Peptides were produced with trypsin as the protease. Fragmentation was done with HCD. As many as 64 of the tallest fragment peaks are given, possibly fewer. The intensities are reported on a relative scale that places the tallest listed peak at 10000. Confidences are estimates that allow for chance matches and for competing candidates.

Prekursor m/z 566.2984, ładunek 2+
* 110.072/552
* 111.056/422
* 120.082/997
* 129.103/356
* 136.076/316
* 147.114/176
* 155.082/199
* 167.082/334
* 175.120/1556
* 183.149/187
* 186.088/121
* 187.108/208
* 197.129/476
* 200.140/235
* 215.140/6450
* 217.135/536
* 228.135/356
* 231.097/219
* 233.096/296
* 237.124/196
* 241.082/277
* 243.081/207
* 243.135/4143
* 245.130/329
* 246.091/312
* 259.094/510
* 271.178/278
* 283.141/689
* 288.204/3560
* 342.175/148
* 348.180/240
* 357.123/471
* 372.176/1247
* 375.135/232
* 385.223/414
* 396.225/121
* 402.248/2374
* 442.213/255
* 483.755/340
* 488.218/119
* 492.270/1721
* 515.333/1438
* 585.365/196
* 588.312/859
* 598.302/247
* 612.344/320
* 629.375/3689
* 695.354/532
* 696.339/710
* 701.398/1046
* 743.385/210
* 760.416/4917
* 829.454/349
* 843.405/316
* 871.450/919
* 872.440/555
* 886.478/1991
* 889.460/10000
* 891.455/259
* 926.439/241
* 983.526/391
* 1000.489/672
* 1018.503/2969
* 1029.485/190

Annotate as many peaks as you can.
mz,ion
175.120,y(1)
200.140,internal NI-CO
215.140,a(2)
228.135,internal NI
231.097,internal EE-CO
241.082,internal EE-H2O
243.135,b(2)
246.091,internal MN
259.094,internal EE
271.178,y(2)-NH3
288.204,y(2)
357.123,internal EMN-H2O
372.176,b(3)
375.135,internal EMN
385.223,y(3)-NH3
402.248,y(3)
488.218,internal EMNI
515.333,y(4)
612.344,y(5)-NH3
629.375,y(5)
743.385,y(6)-NH3
760.416,y(6)
871.450,y(7)-H2O
872.440,y(7)-NH3
889.460,y(7)
1000.489,y(8)-H2O
1018.503,y(8)

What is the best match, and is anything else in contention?
LEEMNINIR
Conf.: confident

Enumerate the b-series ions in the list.
b2 and b3.

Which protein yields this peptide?
Pericentrin (PCNT, O95613), residues 1567 to 1575.